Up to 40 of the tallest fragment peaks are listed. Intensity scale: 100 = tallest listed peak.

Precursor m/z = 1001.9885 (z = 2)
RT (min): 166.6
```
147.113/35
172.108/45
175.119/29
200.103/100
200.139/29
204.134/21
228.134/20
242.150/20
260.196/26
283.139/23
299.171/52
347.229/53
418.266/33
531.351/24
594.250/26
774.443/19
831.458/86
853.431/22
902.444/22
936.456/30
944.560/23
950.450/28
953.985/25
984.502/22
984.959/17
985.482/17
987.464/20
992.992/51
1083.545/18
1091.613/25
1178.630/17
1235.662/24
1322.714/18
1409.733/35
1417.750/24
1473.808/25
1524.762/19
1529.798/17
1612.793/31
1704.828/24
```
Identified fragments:
y1 147.113
y2 260.196
y3 347.229
y4 418.266
y5 531.351
y8 774.443
y9 831.458
y11 1091.613
b2 200.139
parent-H2O(2+) 992.992
int(IGG) 228.134
Best hit: KAVSADSSGAFIGGGELASLK plus a calcium ion in place of two protons (+37.947 Da), site not determined 0.90
Precursor neutral mass: 2001.962 Da

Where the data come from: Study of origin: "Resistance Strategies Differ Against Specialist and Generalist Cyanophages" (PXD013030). Experimental condition: organism: Synechococcus; treatment: cyanophage infection. Digest: trypsin. Instrument: Q Exactive (fragmentation by HCD).